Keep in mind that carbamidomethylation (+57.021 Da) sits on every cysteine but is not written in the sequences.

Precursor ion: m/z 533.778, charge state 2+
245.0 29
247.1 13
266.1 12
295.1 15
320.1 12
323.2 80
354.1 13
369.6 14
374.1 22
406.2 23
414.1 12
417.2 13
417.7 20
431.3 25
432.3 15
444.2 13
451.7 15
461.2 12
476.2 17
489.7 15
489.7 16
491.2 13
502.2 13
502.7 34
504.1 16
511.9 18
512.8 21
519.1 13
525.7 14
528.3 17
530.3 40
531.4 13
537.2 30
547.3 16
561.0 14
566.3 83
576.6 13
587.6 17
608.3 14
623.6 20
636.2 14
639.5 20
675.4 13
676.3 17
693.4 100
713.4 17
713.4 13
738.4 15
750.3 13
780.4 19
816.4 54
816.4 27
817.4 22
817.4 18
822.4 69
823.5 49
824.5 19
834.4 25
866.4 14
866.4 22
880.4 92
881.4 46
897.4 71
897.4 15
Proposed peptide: DEEYVGKVK
ID confidence: 99%
Alternatives: none
Calculated mass: 1065.5342 Da; Matched intensity: 24%; Bond coverage: 5 of 8; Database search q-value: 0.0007; Observed mass: 1065.541 Da; Residues whose order the peaks leave open: G6-K9
Assigned peaks: 431.3: y4; 530.3: y5; 693.4: y6; 822.4: y7; 476.2: y8++; 245.0: b2; 374.1: b3; 537.2: b4; 636.2: b5; 676.3: y6-NH3; 519.1: b4-H2O; 531.4: y5 iso1

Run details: Species of origin: Euglena gracilis. Recorded for this sample: strain: NIES-48; material: cells; treatment: aerobic; medium: nitrogen-free modified Cramer-Myers medium pH 3.5; extract: K-epsilon-GG ubiquitin remnant peptide enrichment; method: timsTOF HT, 60 min gradient, DDA. For digestion, trypsin was used. The fragment scans are low resolution (about ±0.5 m/z).